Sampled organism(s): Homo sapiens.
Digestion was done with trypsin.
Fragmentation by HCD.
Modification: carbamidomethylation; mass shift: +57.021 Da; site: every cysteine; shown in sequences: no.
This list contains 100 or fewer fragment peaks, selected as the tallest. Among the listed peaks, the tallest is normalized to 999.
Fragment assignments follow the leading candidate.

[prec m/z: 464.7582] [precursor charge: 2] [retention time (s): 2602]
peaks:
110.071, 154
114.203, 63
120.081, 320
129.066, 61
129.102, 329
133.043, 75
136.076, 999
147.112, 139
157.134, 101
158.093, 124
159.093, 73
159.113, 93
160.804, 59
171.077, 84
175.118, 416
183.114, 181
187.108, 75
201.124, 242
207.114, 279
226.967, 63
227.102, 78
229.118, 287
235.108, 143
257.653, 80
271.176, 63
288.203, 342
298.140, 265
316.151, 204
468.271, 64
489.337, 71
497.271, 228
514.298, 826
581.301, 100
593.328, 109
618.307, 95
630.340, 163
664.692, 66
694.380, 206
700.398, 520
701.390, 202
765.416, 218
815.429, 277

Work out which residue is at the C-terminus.
Arginine, i.e. R.

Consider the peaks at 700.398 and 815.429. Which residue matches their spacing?
The distance between the peaks is 115.031, which fits the residue mass of aspartate (D), 115.027.

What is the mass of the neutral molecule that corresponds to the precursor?
Multiplying (m/z − 1.00728) by 2 gives a neutral mass of 927.502 Da.

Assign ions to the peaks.
y1+ +R 175.118
y2+ +L 288.203
y4+ +PE 514.298
y4++ 257.653
y6+ +SV 700.398
y7+ +D 815.429
b2+ +LD 229.118
b3+ +S 316.151
y1-NH3+ 158.093
y2-NH3+ 271.176
y4-NH3+ 497.271
b3-H2O+ 298.140
a2+ 201.124
int(SV-CO) 159.113
int(SV) 187.108
int(PE) 227.102

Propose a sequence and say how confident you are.
LDSVPELR (confidence 99%)

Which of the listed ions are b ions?
b2 and b3.

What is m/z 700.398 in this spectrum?
The m/z 700.398 peak is y6+, meaning the last 6 residues (SVPELR), charge 1+.

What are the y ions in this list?
y1, y2, y4, y6 and y7.

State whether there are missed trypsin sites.
There are none.